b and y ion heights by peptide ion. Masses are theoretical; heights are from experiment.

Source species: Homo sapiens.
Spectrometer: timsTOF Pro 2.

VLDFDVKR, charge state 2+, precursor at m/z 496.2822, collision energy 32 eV
BEGIN PEAKS
328.187 = 52% (b3)
402.282 = 83% (y3)
517.309 = 55% (y4)
664.378 = 100% (y5)
689.350 = 9% (b6)
779.405 = 83% (y6)
892.489 = 78% (y7)
END PEAKS

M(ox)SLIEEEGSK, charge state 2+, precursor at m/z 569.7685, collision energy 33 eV
BEGIN PEAKS
348.159 = 56% (b3)
420.209 = 43% (y4)
549.251 = 52% (y5)
678.294 = 51% (y6)
719.328 = 41% (b6)
791.378 = 100% (y7)
904.462 = 27% (y8)
991.494 = 24% (y9)
992.424 = 44% (b9)
END PEAKS

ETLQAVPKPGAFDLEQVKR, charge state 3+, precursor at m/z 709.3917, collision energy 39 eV
BEGIN PEAKS
386.737 = 60% (y6 2+)
402.282 = 83% (y3)
444.251 = 29% (y7 2+)
472.240 = 60% (b4)
530.341 = 86% (y4)
543.277 = 29% (b5)
546.806 = 35% (b11 2+)
630.341 = 76% (y11 2+)
642.346 = 100% (b6)
659.383 = 47% (y5)
694.388 = 59% (y12 2+)
742.915 = 55% (y13 2+)
772.468 = 43% (y6)
792.449 = 66% (y14 2+)
827.967 = 43% (y15 2+)
887.495 = 14% (y7)
891.997 = 60% (y16 2+)
964.546 = 53% (b9)
1092.605 = 20% (b11)
1162.621 = 47% (y10)
1259.674 = 88% (y11)
1467.784 = 47% (b14)
1484.822 = 47% (y13)
END PEAKS

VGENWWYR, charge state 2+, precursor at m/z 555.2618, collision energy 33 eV
BEGIN PEAKS
338.182 = 100% (y2)
524.262 = 32% (y3)
586.262 = 23% (b5)
710.341 = 29% (y4)
824.384 = 57% (y5)
935.405 = 32% (b7)
953.426 = 46% (y6)
1010.448 = 46% (y7)
END PEAKS

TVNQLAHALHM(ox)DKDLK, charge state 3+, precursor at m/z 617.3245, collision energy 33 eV
BEGIN PEAKS
443.225 = 33% (b4)
543.784 = 72% (y9 2+)
556.309 = 46% (b5)
612.314 = 54% (y10 2+)
616.814 = 59% (b11 2+)
618.346 = 47% (y5)
627.346 = 57% (b6)
647.832 = 78% (y11 2+)
704.374 = 21% (y12 2+)
738.375 = 37% (b13 2+)
764.405 = 26% (b7)
765.381 = 37% (y6)
768.404 = 52% (y13 2+)
795.888 = 48% (b14 2+)
825.425 = 85% (y14 2+)
852.430 = 78% (b15 2+)
874.959 = 100% (y15 2+)
902.440 = 54% (y7)
948.526 = 58% (b9)
1015.524 = 51% (y8)
1085.585 = 49% (b10)
1223.620 = 78% (y10)
1294.657 = 39% (y11)
END PEAKS

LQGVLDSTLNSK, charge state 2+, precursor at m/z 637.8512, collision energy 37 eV
BEGIN PEAKS
242.150 = 23% (b2)
299.171 = 24% (b3)
348.188 = 36% (y3)
398.240 = 23% (b4)
461.272 = 15% (y4)
562.320 = 21% (y5)
626.351 = 12% (b6)
649.352 = 28% (y6)
713.383 = 17% (b7)
764.378 = 22% (y7)
877.463 = 37% (y8)
976.531 = 37% (y9)
1033.552 = 100% (y10)
1128.589 = 23% (b11)
1161.611 = 23% (y11)
END PEAKS

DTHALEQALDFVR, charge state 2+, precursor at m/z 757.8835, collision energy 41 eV
BEGIN PEAKS
354.141 = 100% (b3)
425.178 = 30% (b4)
538.262 = 60% (b5)
649.367 = 32% (y5)
720.404 = 33% (y6)
848.462 = 15% (y7)
977.505 = 48% (y8)
979.484 = 42% (b9)
1090.589 = 6% (y9)
1161.626 = 43% (y10)
END PEAKS

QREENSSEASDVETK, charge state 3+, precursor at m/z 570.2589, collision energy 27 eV
BEGIN PEAKS
248.160 = 43% (y2)
329.151 = 55% (b5 2+)
339.669 = 45% (y6 2+)
372.667 = 34% (b6 2+)
416.183 = 46% (b7 2+)
476.271 = 10% (y4)
516.223 = 40% (b9 2+)
543.252 = 31% (b4)
591.298 = 20% (y5)
617.253 = 63% (b11 2+)
657.295 = 22% (b5)
678.330 = 34% (y6)
744.327 = 23% (b6)
749.368 = 31% (y7)
831.359 = 44% (b7)
878.410 = 13% (y8)
960.402 = 30% (b8)
965.442 = 100% (y9)
END PEAKS